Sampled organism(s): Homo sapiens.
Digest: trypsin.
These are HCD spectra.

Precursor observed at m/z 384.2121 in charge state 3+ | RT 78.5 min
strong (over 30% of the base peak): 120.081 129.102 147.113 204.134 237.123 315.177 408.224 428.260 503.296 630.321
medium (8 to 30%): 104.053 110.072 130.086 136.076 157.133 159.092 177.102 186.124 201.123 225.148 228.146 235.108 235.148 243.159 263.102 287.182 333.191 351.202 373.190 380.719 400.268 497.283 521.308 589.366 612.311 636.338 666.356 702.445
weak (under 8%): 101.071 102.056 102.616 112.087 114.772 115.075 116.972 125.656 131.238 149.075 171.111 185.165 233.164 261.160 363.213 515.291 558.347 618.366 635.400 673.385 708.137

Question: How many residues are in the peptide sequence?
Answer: 11 residues in total.

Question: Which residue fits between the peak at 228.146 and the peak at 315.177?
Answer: It works out to 87.031, which fits serine (S) (residue mass 87.032).

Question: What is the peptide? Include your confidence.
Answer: RASLSDIGFGK (99%)

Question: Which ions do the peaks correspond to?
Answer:
y1 +K: 147.113
y2 +G: 204.134
y3 +F: 351.202
y4 +G: 408.224
y5 +I: 521.308
y5 2+: 261.160
y6 +D: 636.338
b2 +RA: 228.146
b3 +S: 315.177
b4 +L: 428.260
b5 +S: 515.291
b6 +D: 630.321
y1-H2O: 129.102
y1-NH3: 130.086
y2-H2O: 186.124
y3-H2O: 333.191
b5-H2O: 497.283
b6-H2O: 612.311
a3: 287.182
a4: 400.268
int(IG): 171.111
int(SL): 201.123
immonium R-NH3: 112.087
immonium F: 120.081

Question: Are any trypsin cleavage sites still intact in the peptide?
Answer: The number of missed sites is 1: after R1.

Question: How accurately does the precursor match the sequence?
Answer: Using the theoretical m/z of 384.2120, one obtains an error of +0.2 ppm.

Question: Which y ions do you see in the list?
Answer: y1, y2, y3, y4, y5 and y6.